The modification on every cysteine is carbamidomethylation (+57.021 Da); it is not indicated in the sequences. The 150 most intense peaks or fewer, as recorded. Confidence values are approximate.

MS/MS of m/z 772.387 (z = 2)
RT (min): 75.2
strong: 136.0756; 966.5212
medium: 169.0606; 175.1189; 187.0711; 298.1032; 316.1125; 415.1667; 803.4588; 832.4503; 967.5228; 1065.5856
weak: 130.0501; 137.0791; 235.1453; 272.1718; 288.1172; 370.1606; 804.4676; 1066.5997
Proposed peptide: EGEYVYTESVVLR
Match confidence: 0.99
Mods: none | Elemental formula: C69H106N16O24 | Calculated monoisotopic mass: 1542.7566 Da | Share of listed intensity explained: 83% | Bonds covered: 6 of 12 | Neutral mass: 1542.759 Da | Residues the ladder does not order: E1-G2, T7-L12
Peak annotations:
136.0756 imm(Y)
137.0791 imm(Y) isotope
169.0606 b2-H2O
175.1189 y1
187.0711 b2
288.1172 a3
298.1032 b3-H2O
316.1125 b3
803.4588 y7
804.4676 y7 isotope
966.5212 y8
967.5228 y8 isotope
1065.5856 y9

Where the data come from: Biological source: Microbacterium sp. LEw-1055. Conditions of this sample: strain: Viu22. The peptides result from digestion with trypsin. The mass spectrometer used for acquisition was Q Exactive HF.